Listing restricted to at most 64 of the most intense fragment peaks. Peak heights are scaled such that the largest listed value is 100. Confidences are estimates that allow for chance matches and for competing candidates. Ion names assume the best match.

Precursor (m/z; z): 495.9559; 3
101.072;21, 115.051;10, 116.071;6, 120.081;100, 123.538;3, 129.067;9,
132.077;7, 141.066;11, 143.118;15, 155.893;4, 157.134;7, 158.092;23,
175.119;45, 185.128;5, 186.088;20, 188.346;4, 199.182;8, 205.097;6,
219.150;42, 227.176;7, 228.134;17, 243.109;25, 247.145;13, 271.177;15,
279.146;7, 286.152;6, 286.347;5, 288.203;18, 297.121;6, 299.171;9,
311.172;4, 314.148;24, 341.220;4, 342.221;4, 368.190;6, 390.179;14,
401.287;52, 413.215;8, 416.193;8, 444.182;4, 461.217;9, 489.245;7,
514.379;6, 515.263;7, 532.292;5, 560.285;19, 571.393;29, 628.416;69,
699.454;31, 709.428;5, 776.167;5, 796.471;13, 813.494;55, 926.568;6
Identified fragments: y1 +R = 175.12, y2 +I = 288.20, y3 +I = 401.29, y5 +GI = 571.39, y6 +G = 628.42, y7 +A = 699.45, y8 +N = 813.49, b2 +VF = 247.15, b5 +GGQ = 489.25, b6 +A = 560.29, y1-NH3 = 158.09, y2-NH3 = 271.18, y8-NH3 = 796.47, b3-H2O = 286.15, a2 = 219.15, a6 = 532.29, internal GG = 115.05, internal AG = 129.07, internal AI-CO = 157.13, internal AI = 185.13, internal GQ = 186.09, internal II-CO = 199.18, internal FG = 205.10, internal II = 227.18, internal IN = 228.13, internal GGQ = 243.11, internal AIN = 299.17, internal GGQA = 314.15, internal GGII = 341.22, internal FGGQ = 390.18, Q immonium = 101.07, F immonium = 120.08
Peptide: VFGGQAINAGGIIIR (99%)
PTMs: none
Theoretical neutral mass: 1484.8463 Da
Mass error: -0.3 ppm
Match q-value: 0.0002
From protein: Large ribosomal subunit protein bL27 (rpmA, Q0K6P5)
Species: Cupriavidus necator
Measured neutral mass: 1484.846 Da

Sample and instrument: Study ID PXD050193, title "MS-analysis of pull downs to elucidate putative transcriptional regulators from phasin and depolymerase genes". The sample was obtained from Cupriavidus necator H16. Biotinylated promoter DNA on streptavidin magnetic beads pulled down proteins from French-press lysates. Eluates were separated by SDS-PAGE, then in-gel reduced, alkylated and trypsin-digested, and desalted on C18 StageTips. Analysis used a 50 cm C18 nanoLC column on a Q Exactive HF, DDA top10 HCD. Digest: trypsin. The mass spectrometer was Q Exactive HF. Fragment peaks have been charge-reduced to 1+ wherever their charge could be determined.